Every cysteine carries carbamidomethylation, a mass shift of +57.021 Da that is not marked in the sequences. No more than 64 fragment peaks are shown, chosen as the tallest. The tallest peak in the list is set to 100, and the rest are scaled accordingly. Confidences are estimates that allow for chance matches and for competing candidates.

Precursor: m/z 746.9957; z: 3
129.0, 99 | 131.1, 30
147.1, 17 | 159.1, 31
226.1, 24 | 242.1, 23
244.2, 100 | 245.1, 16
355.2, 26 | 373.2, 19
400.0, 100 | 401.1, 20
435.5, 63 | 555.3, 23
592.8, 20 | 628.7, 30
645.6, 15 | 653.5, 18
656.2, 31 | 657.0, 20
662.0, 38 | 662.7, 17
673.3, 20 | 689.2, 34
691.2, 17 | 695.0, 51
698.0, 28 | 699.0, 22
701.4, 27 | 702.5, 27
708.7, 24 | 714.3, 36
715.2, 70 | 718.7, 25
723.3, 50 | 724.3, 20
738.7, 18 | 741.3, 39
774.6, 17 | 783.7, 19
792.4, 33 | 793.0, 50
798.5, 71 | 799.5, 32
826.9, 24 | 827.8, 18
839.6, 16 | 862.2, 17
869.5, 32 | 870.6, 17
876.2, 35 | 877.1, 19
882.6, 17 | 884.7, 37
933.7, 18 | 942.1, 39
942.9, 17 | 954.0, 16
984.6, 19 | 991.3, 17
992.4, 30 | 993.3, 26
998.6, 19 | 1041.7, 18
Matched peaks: y1-H2O (129.0); a2 (131.1); y1 (147.1); b2 (159.1); y2-H2O (226.1); b3-H2O (242.1); y2 (244.2); y3-H2O (355.2); y3 (373.2); y8++ (435.5); y11++ (592.8); b12++ (628.7); b6 (656.2); y6 (701.4); precursor-H3PO4+++ (714.3); precursor-H2O+++ (741.3); y15++ (792.4); y7 (798.5); y7 isotope (799.5); y8 (869.5); y8 isotope (870.6); y16++ (876.2); y9 (984.6); b19++ (998.6)
Candidate: ASTDNS[+79.9663]PSSKAEDAPAKEEPK
Match probability: 0.85
Alternative assignments: ASTDNSPSS[+79.9663]KAEDAPAKEEPK - 0.10
Chemical formula: C88H144N25O41P
Explained intensity: 45%
Source protein: Neuromodulin (GAP43, P17677)
Measured neutral mass: 2237.965 Da

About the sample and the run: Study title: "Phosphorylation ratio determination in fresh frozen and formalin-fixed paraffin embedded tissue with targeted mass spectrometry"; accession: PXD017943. Sample: Homo sapiens. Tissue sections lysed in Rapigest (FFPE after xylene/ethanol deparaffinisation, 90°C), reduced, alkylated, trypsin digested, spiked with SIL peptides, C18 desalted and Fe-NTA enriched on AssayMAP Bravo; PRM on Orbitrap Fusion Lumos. Recorded for this sample: material: fresh frozen brain tissue; clinical group: normal brain. Instrument | Orbitrap Fusion Lumos. Low-resolution MS/MS; allow 0.5 m/z on fragment masses.